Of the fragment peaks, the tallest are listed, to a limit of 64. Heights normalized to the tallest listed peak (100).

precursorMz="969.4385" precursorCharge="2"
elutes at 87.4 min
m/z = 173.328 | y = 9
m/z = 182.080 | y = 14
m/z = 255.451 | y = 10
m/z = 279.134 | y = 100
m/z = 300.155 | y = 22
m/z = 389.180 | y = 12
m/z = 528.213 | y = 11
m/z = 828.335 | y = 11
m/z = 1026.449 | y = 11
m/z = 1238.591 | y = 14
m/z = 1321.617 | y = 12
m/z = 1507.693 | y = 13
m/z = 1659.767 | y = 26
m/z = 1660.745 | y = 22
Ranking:
* LGEMWNNLNDSEKQPY - 90%
Mods: none | Error: -0.0 ppm | Matched intensity: 69% | Bonds covered: 5 of 15 | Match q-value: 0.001 | Protein: High mobility group protein B3 (HMGB3, O15347) | Protein positions: 127-142 | Neutral mass: 1936.862 Da | Order not shown by the fragments: L1-E3, N6-Q14
Peaks accounted for:
m/z 279.134: y2
m/z 1659.767: b14
m/z 300.155: b3
m/z 182.080: y1
m/z 1507.693: y12
m/z 1321.617: y11
m/z 828.335: b7-NH3

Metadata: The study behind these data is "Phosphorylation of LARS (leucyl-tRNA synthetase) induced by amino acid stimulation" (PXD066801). Sample: Homo sapiens. The digest was prepared with trypsin. Instrument = Orbitrap Eclipse.